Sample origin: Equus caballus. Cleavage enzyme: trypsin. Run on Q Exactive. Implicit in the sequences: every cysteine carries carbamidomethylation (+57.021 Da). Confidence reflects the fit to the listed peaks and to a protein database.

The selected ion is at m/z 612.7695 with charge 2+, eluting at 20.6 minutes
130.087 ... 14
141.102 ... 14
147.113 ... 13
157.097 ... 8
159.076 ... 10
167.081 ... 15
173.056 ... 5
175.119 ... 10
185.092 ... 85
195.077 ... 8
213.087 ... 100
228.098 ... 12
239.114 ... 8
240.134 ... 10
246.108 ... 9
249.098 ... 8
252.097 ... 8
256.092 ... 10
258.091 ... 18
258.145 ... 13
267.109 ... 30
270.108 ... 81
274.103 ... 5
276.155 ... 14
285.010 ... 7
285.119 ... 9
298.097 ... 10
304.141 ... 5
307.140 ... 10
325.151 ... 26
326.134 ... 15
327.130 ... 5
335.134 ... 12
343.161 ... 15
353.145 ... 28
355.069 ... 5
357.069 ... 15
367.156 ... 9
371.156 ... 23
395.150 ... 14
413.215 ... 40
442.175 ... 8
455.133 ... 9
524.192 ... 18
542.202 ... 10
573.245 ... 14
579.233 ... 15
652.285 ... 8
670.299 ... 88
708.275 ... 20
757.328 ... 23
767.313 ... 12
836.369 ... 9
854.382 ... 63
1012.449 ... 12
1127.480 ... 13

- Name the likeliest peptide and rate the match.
  PDGTPSPCHEK
Estimated confidence: high, 99%

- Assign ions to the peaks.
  [(147.113, "y1 +K"), (276.155, "y2 +E"), (413.215, "y3 +H"), (573.245, "y4 +C"), (670.299, "y5 +P"), (757.328, "y6 +S"), (854.382, "y7 +P"), (1012.449, "y9 +GT"), (1127.480, "y10 +D"), (213.087, "b2 +PD"), (270.108, "b3 +G"), (371.156, "b4 +T"), (130.087, "y1-NH3"), (258.145, "y2-H2O"), (836.369, "y7-H2O"), (195.077, "b2-H2O"), (252.097, "b3-H2O"), (353.145, "b4-H2O"), (185.092, "a2"), (343.161, "a4"), (159.076, "internal GT"), (173.056, "internal DG"), (239.114, "internal HE-CO"), (249.098, "internal HE-H2O"), (256.092, "internal DGT-H2O"), (258.091, "internal PC"), (267.109, "internal HE"), (274.103, "internal DGT"), (298.097, "internal CH"), (395.150, "internal PCH"), (442.175, "internal PSPC"), (524.192, "internal PCHE"), (579.233, "internal PSPCH"), (708.275, "internal PSPCHE")]

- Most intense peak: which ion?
  Ion: b2. m/z: 213.087. Corresponds to the first 2 residues (PD), charge 1+.